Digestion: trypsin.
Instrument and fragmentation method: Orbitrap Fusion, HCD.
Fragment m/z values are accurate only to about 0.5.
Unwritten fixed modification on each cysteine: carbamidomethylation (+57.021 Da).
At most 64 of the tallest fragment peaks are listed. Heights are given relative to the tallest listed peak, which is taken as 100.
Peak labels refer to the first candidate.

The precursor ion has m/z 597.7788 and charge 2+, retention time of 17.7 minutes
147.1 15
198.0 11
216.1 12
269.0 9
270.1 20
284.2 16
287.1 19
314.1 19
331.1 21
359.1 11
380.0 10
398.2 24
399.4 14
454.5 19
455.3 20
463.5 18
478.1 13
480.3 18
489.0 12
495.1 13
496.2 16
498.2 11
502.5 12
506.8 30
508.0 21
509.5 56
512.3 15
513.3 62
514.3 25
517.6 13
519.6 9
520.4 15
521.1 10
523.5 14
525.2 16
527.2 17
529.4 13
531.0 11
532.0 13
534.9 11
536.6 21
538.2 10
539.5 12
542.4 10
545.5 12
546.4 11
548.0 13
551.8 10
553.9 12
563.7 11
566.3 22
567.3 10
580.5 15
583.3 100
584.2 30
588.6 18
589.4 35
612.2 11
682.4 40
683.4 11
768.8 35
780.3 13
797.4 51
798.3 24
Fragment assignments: y5 (583.3), b5 (513.3), y7 (797.4), y6 (682.4), y5 isotope (584.2), y9^2 (506.8), b5 isotope (514.3), y7 isotope (798.3), b4 or y3 (398.2), y5-NH3 (566.3), b3 (270.1), b5-NH3 (496.2), y2 (284.2), y1 (147.1), b8-NH3 or y7-NH3 (780.3), y6 isotope (683.4), b6 (612.2), y10^2 (542.4), y5-NH3 isotope (567.3)
Best hit: [Gln->pyro-Glu]-QASQDVGQNHK (99%)
Mods: cyclisation to pyroglutamate on the N-terminus
Elemental formula: C48H75N17O19
Precursor error: +0.4 ppm
Bonds covered: 8 of 10
Measured neutral mass: 1193.543 Da
Order not shown by the fragments: G7-N9